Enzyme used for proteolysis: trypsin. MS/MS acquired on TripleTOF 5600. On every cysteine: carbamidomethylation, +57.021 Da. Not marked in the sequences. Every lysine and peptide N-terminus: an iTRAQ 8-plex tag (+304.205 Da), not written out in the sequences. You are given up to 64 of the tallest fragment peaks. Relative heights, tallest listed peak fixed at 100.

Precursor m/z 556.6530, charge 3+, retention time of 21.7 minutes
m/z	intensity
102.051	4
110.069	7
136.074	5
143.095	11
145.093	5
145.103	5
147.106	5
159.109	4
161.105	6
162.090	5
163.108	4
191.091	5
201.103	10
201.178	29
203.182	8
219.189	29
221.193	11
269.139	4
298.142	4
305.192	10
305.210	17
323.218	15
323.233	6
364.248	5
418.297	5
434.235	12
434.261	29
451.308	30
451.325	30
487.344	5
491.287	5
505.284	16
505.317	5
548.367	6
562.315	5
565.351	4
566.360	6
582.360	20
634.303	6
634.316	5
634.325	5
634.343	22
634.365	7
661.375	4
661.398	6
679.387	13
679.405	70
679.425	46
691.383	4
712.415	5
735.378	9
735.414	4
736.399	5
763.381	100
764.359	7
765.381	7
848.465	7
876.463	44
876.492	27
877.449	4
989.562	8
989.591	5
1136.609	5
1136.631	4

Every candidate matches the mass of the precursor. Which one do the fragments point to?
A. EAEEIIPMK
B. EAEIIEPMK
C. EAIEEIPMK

A
Matched b and y ions by option: 9 for A, 7 for B and 7 for C.

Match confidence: firm
Matched peaks:
* 434.261 = b1
* 451.325 = y1
* 505.284 = b2
* 582.360 = y2
* 634.343 = b3
* 679.405 = y3
* 763.381 = b4
* 848.465 = a5
* 876.463 = b5
* 989.562 = b6